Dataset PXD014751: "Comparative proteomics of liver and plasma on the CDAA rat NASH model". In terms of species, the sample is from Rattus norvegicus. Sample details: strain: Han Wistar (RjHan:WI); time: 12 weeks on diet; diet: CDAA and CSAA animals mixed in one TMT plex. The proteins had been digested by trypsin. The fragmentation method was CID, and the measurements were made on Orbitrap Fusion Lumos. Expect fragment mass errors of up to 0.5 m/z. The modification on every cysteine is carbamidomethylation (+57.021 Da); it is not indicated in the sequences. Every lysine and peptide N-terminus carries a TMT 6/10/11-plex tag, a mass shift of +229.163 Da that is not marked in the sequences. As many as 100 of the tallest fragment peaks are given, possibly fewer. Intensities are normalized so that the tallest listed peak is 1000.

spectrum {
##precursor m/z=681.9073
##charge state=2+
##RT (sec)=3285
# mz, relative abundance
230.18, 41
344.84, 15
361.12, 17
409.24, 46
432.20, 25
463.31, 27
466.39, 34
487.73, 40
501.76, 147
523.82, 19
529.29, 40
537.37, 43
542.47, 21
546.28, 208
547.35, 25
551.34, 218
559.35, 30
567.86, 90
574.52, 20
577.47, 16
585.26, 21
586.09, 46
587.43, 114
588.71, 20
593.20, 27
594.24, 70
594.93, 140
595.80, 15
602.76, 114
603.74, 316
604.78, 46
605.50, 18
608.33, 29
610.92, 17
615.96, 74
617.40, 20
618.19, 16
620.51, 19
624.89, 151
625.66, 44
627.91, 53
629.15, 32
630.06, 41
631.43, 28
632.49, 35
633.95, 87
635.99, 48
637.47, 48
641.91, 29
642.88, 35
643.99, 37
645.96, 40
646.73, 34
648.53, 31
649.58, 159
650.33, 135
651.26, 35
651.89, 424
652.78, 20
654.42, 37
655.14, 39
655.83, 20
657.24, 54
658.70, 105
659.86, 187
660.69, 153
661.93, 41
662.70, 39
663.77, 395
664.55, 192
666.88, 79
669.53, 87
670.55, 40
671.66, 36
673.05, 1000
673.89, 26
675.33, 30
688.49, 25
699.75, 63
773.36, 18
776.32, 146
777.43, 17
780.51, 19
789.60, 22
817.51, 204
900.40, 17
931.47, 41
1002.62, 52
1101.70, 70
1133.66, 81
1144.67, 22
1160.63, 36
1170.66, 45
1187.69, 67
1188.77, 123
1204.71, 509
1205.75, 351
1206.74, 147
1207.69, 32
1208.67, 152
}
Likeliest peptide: KTENAVSR - high
Elemental formula: C52[13C]8H105N15[15N]2O18; Precursor mass error: -2.4 ppm; Matched intensity: 32%; Bonds covered: 7 of 7; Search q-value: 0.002; Precursor neutral mass: 1361.800 Da; Stretches of unproven order: none
Ion assignments: 432.20 y4 | 501.76 b5(2+) | 529.29 y5-17 | 546.28 y5 | 547.35 y5+i | 551.34 b6(2+) | 559.35 a1 | 587.43 b1 | 594.93 b7(2+) | 657.24 y6-18 | 673.05 precursor-18(2+) | 675.33 y6 | 688.49 b2 | 776.32 y7 | 777.43 y7+i | 789.60 a3 | 817.51 b3 | 931.47 b4 | 1002.62 b5 | 1101.70 b6 | 1170.66 b7-18 | 1188.77 b7